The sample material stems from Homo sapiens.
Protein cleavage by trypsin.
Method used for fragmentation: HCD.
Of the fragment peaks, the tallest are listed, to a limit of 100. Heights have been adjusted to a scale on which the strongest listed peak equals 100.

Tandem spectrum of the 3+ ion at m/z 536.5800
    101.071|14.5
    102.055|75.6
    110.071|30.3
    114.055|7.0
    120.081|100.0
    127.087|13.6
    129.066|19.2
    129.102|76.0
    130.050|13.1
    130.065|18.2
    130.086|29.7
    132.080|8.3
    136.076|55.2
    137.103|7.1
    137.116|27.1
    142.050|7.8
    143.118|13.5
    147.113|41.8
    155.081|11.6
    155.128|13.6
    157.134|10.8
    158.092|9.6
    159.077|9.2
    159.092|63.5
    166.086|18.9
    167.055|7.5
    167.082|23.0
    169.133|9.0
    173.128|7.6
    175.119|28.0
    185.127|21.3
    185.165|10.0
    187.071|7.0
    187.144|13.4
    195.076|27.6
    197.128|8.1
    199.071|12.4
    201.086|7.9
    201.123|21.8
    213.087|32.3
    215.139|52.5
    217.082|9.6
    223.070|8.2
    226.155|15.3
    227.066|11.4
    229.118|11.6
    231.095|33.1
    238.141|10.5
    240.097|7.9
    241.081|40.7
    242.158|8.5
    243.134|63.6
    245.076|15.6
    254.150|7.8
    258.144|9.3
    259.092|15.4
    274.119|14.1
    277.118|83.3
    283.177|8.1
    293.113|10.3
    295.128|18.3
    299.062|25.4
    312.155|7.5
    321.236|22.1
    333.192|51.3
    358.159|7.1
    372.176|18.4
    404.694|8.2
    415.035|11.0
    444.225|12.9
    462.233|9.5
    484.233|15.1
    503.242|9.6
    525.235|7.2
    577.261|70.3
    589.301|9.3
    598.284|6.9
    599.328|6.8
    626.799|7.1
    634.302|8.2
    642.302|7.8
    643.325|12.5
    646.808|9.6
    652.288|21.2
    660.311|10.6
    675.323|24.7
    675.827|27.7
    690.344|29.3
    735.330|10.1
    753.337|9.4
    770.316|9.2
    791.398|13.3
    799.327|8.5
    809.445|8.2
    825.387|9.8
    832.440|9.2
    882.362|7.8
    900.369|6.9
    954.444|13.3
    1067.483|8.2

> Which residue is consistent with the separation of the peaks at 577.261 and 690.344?
Between the peaks lies a gap of 113.083, matching leucine or isoleucine (L/I), for which the residue mass is 113.084.

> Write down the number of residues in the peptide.
Residues: 13.

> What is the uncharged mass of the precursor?
It comes to 1606.718 Da, via (m/z − 1.00728) × 3.

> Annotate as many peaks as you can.
y1 +K 147.113, y2 +W 333.192, y3 +E 462.233, y4 +D 577.261, y5 +L 690.344, y6 +T 791.398, y8 +EM[+15.9949] 1067.483, y9^2+ +K 598.284, y10^2+ +P 646.808, y11^2+ +G 675.323, b2 +EE 259.092, y1-H2O 129.102, y1-NH3 130.086, y3-H2O 444.225, y8-H2O^2+ 525.235, y11-CH4SO^2+ 643.325, b2-H2O 241.081, b6-H2O 652.288, b7-CH4SO 753.337, b7-H2O 799.327, b8-H2O 900.369, a1 102.055, a2 231.095, internal-GPK 283.177, internal-LDE 358.159, imm W 159.092, y11^2+ M+1 675.827

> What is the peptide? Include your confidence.
EEGPKEM[+15.9949]TLDEWK
Match confidence: confident, 99%